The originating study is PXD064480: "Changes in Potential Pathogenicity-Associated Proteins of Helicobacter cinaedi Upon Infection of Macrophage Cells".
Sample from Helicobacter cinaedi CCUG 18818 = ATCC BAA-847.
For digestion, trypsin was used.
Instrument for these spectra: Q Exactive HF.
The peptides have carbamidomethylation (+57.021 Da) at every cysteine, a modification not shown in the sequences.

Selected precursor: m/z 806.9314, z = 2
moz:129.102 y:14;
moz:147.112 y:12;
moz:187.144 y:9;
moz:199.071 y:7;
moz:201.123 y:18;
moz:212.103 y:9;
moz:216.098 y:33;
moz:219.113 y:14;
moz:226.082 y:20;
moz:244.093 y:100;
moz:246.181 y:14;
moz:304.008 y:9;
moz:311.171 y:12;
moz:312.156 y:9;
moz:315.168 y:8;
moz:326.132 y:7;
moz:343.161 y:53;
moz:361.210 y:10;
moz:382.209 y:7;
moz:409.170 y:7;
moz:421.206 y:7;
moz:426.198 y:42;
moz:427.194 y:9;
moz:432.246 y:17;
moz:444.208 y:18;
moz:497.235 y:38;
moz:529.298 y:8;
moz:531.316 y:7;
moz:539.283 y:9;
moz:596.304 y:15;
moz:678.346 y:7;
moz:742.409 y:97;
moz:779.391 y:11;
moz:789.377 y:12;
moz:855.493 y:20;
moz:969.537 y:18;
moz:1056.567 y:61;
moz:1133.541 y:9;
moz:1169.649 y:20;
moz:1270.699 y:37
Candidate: NEVTISNLPNVADVK
Reliability: firm, 99%
Mods: none | Mass error: +0.9 ppm | Species: Helicobacter cinaedi | Measured neutral mass: 1611.848 Da | Residues the ladder does not order: N1-E2, P9-N10
Annotated peaks: 129.102 is y1-H2O | 147.112 is y1 | 201.123 is internal-VT | 212.103 is internal-PN | 216.098 is a2 | 226.082 is b2-H2O | 244.093 is b2 | 246.181 is y2 | 311.171 is internal-PNV | 315.168 is a3 | 326.132 is b3-NH3 | 343.161 is b3 | 361.210 is y3 | 382.209 is internal-PNVA | 426.198 is b4-H2O | 432.246 is y4 | 444.208 is b4 | 497.235 is internal-PNVAD | 531.316 is y5 | 539.283 is b5-H2O | 596.304 is internal-PNVADV | 742.409 is y7 | 855.493 is y8 | 969.537 is y9 | 1056.567 is y10 | 1169.649 is y11 | 1270.699 is y12